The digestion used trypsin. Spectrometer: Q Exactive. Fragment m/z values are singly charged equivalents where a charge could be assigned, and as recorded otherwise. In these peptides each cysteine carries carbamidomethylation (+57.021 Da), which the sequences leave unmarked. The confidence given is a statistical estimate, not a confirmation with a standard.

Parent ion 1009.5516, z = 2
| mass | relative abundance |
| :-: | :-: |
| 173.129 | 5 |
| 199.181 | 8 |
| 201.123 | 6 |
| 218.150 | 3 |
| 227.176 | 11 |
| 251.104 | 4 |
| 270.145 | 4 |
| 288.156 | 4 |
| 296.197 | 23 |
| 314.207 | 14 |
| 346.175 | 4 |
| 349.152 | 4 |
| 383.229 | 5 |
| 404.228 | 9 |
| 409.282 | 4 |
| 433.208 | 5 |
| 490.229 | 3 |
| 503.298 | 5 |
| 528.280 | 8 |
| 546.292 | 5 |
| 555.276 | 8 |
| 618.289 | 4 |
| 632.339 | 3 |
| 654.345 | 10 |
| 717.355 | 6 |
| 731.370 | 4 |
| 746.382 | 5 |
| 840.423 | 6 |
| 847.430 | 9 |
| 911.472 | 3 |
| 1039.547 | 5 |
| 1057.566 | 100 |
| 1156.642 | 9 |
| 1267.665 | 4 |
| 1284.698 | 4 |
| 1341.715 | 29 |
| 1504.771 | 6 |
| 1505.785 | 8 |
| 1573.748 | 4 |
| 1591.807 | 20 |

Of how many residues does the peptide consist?
The peptide has 18 residues.

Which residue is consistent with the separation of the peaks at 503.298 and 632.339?
gap=129.041; residue=glutamate (E); residue mass=129.043

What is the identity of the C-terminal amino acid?
Lysine (K).

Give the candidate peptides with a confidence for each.
LLSISYGQVPLTNEVWAK
Estimated probability: 99%

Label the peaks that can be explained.
199.181 = a2+, 201.123 = y2-NH3+, 218.150 = y2+, 227.176 = b2+, 251.104 = int. SY, 270.145 = int. SIS-H2O, 288.156 = int. SIS, 296.197 = b3-H2O+, 314.207 = b3+, 349.152 = int. YGQ, 404.228 = y3+, 409.282 = b4-H2O+, 503.298 = y4+, 555.276 = int. PLTNE, 632.339 = y5+, 654.345 = int. PLTNEV, 746.382 = y6+, 847.430 = y7+, 1039.547 = y9-H2O+, 1057.566 = y9+, 1156.642 = y10+, 1267.665 = y11-NH3+, 1284.698 = y11+, 1341.715 = y12+, 1504.771 = y13+, 1505.785 = y13+ M+1, 1591.807 = y14+

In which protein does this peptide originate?
Mini-chromosome maintenance complex-binding protein (NEMVEDRAFT_v1g160748, A7RN02), residues 593 to 610.